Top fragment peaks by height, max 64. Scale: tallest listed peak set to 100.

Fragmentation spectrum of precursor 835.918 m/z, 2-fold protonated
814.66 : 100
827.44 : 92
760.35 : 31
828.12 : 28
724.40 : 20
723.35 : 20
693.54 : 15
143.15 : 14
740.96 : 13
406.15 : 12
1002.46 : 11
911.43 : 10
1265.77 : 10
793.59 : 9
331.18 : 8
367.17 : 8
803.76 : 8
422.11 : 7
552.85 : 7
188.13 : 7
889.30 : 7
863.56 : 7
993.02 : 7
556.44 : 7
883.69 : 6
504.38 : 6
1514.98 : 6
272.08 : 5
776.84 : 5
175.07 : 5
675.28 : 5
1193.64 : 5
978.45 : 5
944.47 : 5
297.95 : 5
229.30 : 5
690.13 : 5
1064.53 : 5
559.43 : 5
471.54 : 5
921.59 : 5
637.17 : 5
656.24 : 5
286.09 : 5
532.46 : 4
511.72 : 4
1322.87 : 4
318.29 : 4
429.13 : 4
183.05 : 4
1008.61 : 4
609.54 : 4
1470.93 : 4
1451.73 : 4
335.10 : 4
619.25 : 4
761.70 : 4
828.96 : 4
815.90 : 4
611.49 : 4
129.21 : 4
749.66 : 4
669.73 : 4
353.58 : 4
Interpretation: [Carbamyl]-IELNRLEPAGEAC[Carbamidomethyl]R (favoured, 75%)
Peak identities: a1 = 129.21; y1 = 175.07; b2 = 286.09; y2 = 335.10; y3 = 406.15; y12(2+) = 693.54; y7 = 760.35; y8 = 889.30; b7 = 911.43; y9 = 1002.46; b8 = 1008.61; b11 = 1265.77

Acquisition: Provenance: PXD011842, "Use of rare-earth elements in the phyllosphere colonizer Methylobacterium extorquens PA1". Sample: Methylorubrum extorquens PA1. Proteins were digested with trypsin. Mass spectrometer Orbitrap Fusion, fragmentation HCD. Fragment masses are of low resolution, good to about 0.5 m/z.